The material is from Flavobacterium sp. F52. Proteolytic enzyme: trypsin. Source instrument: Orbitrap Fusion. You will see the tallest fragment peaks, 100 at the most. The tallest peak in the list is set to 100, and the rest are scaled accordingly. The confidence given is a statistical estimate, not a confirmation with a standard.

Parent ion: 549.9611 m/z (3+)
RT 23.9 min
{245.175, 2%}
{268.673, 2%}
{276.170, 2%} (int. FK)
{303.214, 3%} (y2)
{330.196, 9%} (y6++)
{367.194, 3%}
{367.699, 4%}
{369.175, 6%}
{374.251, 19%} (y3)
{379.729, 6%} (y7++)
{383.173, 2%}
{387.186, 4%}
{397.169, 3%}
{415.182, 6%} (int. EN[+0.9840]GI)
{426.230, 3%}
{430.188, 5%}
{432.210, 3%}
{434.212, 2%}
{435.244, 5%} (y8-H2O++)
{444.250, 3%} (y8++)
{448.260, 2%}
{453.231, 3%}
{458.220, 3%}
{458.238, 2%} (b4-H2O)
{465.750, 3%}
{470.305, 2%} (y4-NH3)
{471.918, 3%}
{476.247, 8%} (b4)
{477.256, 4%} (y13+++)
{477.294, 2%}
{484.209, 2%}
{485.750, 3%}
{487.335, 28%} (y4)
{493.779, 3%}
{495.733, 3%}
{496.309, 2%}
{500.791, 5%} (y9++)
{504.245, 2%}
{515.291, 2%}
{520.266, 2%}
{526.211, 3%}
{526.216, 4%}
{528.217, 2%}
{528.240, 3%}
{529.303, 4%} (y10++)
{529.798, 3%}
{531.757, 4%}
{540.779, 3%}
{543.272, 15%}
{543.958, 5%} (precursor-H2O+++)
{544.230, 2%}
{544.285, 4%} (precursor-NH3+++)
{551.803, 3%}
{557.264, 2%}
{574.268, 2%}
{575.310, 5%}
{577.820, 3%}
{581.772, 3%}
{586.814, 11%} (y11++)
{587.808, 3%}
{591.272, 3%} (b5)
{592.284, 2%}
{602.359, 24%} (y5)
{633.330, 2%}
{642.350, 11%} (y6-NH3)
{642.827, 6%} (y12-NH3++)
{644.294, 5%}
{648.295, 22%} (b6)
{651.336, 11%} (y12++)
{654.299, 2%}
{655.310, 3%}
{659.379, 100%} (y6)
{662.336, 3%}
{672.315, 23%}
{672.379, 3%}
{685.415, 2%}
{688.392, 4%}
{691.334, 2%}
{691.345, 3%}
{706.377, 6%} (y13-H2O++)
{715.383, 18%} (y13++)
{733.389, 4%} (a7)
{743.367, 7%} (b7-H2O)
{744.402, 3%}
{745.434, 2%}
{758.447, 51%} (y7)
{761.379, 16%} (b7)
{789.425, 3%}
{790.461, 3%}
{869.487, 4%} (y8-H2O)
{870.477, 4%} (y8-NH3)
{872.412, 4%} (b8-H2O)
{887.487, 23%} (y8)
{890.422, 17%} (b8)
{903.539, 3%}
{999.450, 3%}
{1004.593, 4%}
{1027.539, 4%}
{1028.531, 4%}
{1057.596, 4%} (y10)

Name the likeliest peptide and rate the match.
AFKEN[+0.9840]GIEVGDIAKR
Estimated confidence: 99%
Not ruled out: none close